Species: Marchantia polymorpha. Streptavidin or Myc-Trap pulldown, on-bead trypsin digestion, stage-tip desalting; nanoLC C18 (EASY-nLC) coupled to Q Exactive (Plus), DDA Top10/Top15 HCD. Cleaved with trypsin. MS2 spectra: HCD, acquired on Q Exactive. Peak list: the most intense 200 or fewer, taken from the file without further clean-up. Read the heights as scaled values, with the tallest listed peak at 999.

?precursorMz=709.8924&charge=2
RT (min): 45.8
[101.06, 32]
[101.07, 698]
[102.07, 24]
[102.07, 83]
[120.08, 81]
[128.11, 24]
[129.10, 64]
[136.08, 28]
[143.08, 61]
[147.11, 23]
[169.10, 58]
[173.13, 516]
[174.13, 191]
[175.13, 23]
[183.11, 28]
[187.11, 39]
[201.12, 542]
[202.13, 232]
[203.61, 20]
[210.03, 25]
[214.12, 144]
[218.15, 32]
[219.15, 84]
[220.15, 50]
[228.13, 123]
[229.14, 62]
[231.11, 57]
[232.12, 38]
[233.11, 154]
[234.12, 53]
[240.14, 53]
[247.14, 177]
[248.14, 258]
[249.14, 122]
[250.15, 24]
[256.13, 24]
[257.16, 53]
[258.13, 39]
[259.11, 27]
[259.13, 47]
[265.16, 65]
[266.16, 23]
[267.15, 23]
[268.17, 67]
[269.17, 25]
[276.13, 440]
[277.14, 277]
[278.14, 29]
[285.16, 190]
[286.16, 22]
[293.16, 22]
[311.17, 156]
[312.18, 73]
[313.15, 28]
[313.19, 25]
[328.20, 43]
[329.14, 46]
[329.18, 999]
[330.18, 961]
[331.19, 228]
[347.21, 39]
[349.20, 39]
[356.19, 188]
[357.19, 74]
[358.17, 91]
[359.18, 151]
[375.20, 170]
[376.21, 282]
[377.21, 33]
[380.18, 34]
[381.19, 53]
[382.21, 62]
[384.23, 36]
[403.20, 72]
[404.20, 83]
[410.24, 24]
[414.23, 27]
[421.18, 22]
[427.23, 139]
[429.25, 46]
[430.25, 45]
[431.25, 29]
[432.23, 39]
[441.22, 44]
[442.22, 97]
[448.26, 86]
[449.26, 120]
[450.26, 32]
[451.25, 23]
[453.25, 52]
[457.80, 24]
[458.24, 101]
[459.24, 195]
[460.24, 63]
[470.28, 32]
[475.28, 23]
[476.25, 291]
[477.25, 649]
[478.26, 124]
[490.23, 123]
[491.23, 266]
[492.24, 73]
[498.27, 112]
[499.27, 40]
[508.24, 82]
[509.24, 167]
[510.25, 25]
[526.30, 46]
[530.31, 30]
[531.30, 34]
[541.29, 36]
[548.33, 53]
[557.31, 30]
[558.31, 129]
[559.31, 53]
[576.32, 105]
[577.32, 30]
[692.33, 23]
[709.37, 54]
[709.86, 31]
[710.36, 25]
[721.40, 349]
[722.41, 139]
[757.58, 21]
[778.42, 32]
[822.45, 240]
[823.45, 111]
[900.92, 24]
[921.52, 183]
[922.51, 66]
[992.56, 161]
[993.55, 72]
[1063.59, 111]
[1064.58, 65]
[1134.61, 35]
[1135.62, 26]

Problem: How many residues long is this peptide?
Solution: Number of residues: 16.

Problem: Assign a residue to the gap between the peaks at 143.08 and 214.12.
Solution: A difference of 71.04 is observed; it matches alanine (A), residue mass 71.04.

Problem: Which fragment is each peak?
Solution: b2 (143.08); b3 (214.12); a4 (257.16); b4-18 (267.15); b4 (285.16); b4+i (286.16); a5 (328.20); b5 (356.19); b5+i (357.19); b6 (427.23); y4-17 (453.25); y4 (470.28); b7 (498.27); b7+i (499.27); y7 (721.40); y7+i (722.41); y8 (822.45); y8+i (823.45); y9 (921.52); y10 (992.56); y11 (1063.59); y12 (1134.61)

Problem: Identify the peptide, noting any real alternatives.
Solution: {"AAAAAAAVTPPGPPTR": "secure"}

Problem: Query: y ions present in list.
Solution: y4, y7, y8, y9, y10, y11 and y12.

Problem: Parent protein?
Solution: DUF7725 domain-containing protein (AXG93_3986s1230, A0A176VQF2), residues 929 to 944.